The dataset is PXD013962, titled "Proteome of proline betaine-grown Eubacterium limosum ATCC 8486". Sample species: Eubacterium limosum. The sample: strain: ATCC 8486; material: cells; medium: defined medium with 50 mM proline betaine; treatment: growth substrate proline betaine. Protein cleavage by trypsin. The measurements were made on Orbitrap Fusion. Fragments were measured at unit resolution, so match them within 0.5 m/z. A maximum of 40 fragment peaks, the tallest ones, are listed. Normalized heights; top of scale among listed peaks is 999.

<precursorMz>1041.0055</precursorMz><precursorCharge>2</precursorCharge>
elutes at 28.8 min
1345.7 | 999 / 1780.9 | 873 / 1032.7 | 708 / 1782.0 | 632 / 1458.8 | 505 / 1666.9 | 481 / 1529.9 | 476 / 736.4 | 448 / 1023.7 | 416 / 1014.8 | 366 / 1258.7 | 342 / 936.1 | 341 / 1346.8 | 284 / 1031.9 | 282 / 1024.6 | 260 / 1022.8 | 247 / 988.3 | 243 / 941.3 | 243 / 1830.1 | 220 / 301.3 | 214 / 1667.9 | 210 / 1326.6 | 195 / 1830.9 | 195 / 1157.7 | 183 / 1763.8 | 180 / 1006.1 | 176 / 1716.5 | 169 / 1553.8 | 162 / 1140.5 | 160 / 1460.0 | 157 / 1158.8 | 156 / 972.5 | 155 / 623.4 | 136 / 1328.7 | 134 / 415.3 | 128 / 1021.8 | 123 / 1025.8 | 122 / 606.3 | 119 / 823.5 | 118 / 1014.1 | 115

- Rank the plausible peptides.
  - HNNWALSTDTGENLLNPGK | very high

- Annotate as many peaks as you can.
  1345.7  y13+
1780.9  b16+
1782.0  b16+ M+1
1458.8  y14+
1666.9  b15+
1529.9  y15+
736.4  b6+
1258.7  y12+
1346.8  y13+ M+1
1031.9  precursor-H2O++
1830.1  y17+
301.3  y3+
1667.9  b15+ M+1
1326.6  b12+
1830.9  y17+ M+1
1157.7  y11+
1763.8  b16-NH3+
1553.8  b14+
1140.5  b10+
1460.0  y14+ M+1
1158.8  y11+ M+1
972.5  y18++
623.4  b5+ or y6-H2O+
1328.7  y13-NH3+
415.3  y4+
606.3  b5-NH3+
823.5  b7+

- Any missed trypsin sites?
  Missed cleavages: none.

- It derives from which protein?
  Glutamine synthetase III (B2M23_05635, A0AAC9W2J9), residues 330 to 348; the same sequence is also encoded elsewhere (other genes: 1).

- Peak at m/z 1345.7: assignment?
  mz=1345.7; ion=y13+; description=the last 13 residues (STDTGENLLNPGK), charge 1+

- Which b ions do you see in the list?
  b6, b7, b10, b12, b14, b15 and b16.